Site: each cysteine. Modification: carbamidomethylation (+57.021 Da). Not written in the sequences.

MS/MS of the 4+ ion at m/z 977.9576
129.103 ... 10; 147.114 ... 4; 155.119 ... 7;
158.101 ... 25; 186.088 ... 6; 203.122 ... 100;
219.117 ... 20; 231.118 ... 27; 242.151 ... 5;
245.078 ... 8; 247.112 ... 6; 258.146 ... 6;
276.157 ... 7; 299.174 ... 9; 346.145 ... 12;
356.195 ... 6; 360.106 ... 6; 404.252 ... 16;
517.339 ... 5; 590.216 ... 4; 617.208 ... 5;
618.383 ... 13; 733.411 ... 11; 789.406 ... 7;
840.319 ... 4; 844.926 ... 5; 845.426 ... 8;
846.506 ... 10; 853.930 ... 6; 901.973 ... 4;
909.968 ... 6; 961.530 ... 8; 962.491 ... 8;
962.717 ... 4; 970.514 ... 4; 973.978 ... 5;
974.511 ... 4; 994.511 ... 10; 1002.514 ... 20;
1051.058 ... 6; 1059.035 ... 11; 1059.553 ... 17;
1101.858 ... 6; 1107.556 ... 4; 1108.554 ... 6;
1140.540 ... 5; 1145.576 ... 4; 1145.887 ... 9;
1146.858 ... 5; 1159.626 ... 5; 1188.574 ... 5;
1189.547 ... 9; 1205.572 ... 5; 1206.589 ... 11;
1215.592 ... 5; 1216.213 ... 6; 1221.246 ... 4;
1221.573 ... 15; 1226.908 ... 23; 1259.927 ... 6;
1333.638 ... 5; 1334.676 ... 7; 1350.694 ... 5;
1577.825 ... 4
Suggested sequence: MVDEDQEEEEDKDSILGQIQNLQNM(+15.99)DLDTIKEK (confidence 0.99)
Mods: oxidation on M25; Share of listed intensity explained: 61%; Bonds covered: 17 of 32; Organism: Homo sapiens
Peak annotations:
147.11	y1+
276.16	y2+
404.25	y3+
517.34	y4+
618.38	y5+
733.41	y6+
846.51	y7+
961.53	y8+
1108.55	y9+
789.41	y13++
909.97	y15++
1002.51	y17++
1188.57	y30+++
1226.91	y31+++
1259.93	y32+++
231.12	b2+
346.15	b3+
590.22	b5+
840.32	b14++
129.10	y1-H2O+
258.15	y2-H2O+
1205.57	y10-NH3+
1333.64	y11-NH3+
844.93	y14-NH3++
970.51	y17-CH4SO++
203.12	a2+
186.09	internal-GQ
242.15	internal-QI
245.08	internal-DE
299.17	internal-LGQ
356.20	internal-IQN
360.11	internal-DED
845.43	y14-NH3++ M+1

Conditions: The sample analysed here came from Homo sapiens. Digested with trypsin. Spectra were acquired by HCD fragmentation.